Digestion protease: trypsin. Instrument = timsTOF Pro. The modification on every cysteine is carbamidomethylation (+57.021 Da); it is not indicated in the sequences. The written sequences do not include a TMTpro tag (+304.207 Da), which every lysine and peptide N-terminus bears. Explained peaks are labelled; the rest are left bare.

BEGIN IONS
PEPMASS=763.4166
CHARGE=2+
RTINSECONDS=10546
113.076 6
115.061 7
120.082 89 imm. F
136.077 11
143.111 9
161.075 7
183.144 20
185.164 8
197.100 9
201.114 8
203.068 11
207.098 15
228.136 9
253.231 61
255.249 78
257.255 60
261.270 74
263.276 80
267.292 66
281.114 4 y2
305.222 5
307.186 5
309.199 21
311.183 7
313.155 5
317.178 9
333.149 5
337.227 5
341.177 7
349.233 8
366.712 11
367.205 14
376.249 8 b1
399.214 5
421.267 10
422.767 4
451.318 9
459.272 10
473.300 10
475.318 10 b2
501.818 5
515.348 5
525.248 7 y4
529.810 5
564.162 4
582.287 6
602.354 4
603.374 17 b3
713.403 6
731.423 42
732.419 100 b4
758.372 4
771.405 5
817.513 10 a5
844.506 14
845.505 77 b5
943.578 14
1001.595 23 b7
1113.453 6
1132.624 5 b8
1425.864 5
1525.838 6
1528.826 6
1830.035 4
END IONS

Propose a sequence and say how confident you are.
AVQELVGMIFD, 0.99

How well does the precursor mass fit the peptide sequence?
The m/z should be 763.4164 in theory, so the error is +0.3 ppm.